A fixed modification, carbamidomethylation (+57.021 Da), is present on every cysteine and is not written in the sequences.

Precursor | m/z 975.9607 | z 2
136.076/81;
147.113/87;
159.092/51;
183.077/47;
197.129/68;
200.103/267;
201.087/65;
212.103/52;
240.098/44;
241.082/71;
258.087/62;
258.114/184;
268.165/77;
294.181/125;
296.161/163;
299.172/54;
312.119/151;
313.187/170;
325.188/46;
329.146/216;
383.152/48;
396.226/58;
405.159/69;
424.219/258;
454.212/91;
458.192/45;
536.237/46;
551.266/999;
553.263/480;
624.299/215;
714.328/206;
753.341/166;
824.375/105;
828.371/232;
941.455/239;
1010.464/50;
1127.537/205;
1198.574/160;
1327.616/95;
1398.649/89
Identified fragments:
mz,ion
147.113,y1
294.181,y2
454.212,y3
551.266,y4
714.328,y5
828.371,y6
941.455,y7
1127.537,y8
1198.574,y9
1327.616,y10
1398.649,y11
296.161,b3
424.219,b4
553.263,b5
624.299,b6
753.341,b7
824.375,b8
1010.464,b9
536.237,b5-NH3
197.129,a2
268.165,a3
396.226,a4
183.077,int. EA-H2O
200.103,int. AQ
201.087,int. EA
313.187,int. LAQ
329.146,int. AQE
405.159,int. PCF
458.192,int. QEAE
136.076,immonium Y
159.092,immonium W
Proposed sequence: (-17.03)-QLAQEAEAWLNYPCFK - 99%
Mods: cyclisation to pyroglutamate on the N-terminus
Theoretical neutral mass: 1949.8982 Da
Matched intensity: 88%
Cleavages seen: 13 of 15
Taxon: Homo sapiens
Precursor neutral mass: 1949.907 Da

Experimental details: Species sampled: Homo sapiens. Conditions of this sample: material: cell line; strain: OVCAR5. The peptides result from digestion with trypsin. Fragmentation mode: HCD.